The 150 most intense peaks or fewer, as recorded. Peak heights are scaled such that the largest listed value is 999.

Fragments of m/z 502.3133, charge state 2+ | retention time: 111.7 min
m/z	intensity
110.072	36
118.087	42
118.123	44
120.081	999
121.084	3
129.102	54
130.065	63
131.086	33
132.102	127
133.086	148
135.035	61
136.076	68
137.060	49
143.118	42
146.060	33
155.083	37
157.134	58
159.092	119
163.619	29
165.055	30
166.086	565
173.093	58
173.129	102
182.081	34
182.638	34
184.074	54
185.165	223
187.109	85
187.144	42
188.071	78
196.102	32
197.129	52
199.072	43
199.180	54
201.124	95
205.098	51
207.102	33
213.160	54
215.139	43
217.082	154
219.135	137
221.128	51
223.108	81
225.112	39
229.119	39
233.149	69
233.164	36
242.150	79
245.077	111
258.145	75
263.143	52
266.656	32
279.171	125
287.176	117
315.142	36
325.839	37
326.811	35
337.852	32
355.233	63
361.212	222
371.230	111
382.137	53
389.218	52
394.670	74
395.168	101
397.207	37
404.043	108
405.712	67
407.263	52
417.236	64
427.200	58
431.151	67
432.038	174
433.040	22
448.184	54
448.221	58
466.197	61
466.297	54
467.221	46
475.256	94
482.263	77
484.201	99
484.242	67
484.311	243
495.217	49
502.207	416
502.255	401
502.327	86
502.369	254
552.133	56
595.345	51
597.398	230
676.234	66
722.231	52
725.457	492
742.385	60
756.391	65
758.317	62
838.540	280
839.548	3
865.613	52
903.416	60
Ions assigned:
F immonium 120.081
F immonium isotope 121.084
y1 166.086
b2 258.145
y2 279.171
internal LIQ 355.233
b3 371.230
y3-H2O 389.218
b4 484.311
b5 597.398
b6 725.457
b7 838.540
b7 isotope 839.548
Best match: KELLIQIF 99%
Modifications: none; Error: +0.7 ppm; Share of listed intensity explained: 32%; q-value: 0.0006; Precursor neutral mass: 1002.612 Da

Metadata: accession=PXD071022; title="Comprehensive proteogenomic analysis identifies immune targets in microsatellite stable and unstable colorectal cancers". This one is from Homo sapiens. Sample conditions: material: primary tumor tissue (large intestine); clinical group: colorectal adenocarcinoma; extract: HLA class I peptides (W6/32 immunoprecipitation). No protease digestion was performed before the peptides were measured. Instrument = Orbitrap Ascend.